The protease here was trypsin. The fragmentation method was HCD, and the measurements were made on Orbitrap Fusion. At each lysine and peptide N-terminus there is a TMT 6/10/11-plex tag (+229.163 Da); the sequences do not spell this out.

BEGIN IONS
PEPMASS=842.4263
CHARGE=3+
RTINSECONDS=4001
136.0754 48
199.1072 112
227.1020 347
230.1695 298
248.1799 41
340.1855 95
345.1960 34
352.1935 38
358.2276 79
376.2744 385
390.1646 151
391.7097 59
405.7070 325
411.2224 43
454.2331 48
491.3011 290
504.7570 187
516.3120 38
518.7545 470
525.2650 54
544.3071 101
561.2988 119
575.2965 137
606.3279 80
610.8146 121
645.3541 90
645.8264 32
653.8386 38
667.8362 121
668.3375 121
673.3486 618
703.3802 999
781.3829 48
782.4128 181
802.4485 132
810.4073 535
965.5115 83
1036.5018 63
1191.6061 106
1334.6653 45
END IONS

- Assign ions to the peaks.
  376.2744 -> y1 +K, 491.3011 -> y2 +D, 606.3279 -> y3 +D, 703.3802 -> y4 +P, 352.1935 -> y4^2, 802.4485 -> y5 +V, 965.5115 -> y6 +Y, 1191.6061 -> y8 +PE, 358.2276 -> b2 +GA, 544.3071 -> b3 +W, 673.3486 -> b4 +E, 810.4073 -> b5 +H, 405.7070 -> b5^2, 454.2331 -> b6^2 +P, 1036.5018 -> b7 +E, 518.7545 -> b7^2, 575.2965 -> b8^2 +I, 610.8146 -> b9^2 +A, 1334.6653 -> b10 +N, 667.8362 -> b10^2, 516.3120 -> a3, 645.3541 -> a4, 782.4128 -> a5, 199.1072 -> PE-CO internal, 227.1020 -> PE internal, 340.1855 -> PEI internal, 390.1646 -> PEY internal, 411.2224 -> PEIA internal, 525.2650 -> PEIAN internal, 136.0754 -> Y immonium, 230.1695 -> whole tag, 668.3375 -> b10^2 iso1

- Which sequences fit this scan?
  GAWEHPEIANPEYVPDDK (99%)

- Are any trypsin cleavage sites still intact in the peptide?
  Zero missed sites.

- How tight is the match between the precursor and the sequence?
  The calculated m/z comes out at 842.4286, for an error of -2.7 ppm.

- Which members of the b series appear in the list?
  b2, b3, b4, b5, b6, b7, b8, b9 and b10.

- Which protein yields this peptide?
  Calreticulin (Calr, P29413), residues 287 to 304.